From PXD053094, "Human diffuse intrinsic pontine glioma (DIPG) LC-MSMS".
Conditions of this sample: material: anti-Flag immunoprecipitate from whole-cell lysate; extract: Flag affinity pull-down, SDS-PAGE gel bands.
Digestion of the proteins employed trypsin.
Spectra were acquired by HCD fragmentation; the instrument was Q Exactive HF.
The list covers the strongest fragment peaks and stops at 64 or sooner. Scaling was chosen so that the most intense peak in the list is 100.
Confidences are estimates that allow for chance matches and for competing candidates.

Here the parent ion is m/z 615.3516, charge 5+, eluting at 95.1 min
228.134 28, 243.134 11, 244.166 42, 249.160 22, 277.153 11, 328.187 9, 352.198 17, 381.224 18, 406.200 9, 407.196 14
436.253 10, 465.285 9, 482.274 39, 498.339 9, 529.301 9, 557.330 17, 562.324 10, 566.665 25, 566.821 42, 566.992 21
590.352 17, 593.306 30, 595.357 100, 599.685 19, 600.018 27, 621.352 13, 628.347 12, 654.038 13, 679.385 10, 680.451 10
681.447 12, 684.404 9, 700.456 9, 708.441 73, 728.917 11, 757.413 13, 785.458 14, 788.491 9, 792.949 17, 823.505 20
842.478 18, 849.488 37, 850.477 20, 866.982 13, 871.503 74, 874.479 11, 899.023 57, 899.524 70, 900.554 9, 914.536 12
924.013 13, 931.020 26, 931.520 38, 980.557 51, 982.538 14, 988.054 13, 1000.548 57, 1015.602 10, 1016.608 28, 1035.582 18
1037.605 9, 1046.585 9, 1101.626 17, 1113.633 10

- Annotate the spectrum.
  m/z 228.134: b2
m/z 243.134: internal EL
m/z 244.166: y2
m/z 249.160: internal YI-CO
m/z 277.153: internal YI
m/z 352.198: internal LTH
m/z 381.224: y3
m/z 406.200: internal YIE
m/z 436.253: y7^2
m/z 465.285: internal LLTH
m/z 482.274: y4
m/z 566.665: b15^3
m/z 593.306: b5
m/z 595.357: y5
m/z 599.685: b16^3
m/z 600.018: b16^3 iso1
m/z 654.038: b17^3
m/z 679.385: y11-H2O^2
m/z 708.441: y6
m/z 792.949: b14^2
m/z 849.488: b15^2
m/z 871.503: y7
m/z 899.023: b16^2
m/z 899.524: b16^2 iso1
m/z 980.557: b17^2
m/z 982.538: y8-H2O
m/z 1000.548: y8
m/z 1046.585: b9
m/z 1101.626: b19^2
m/z 1113.633: y9

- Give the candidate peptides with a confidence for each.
  VQIHDTRPVKPELALVYIEYLLTHPK [99%]

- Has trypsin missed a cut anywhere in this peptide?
  Missed sites: 0.

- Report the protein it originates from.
  Condensin-2 complex subunit G2 (NCAPG2, Q86XI2), residues 747 to 772.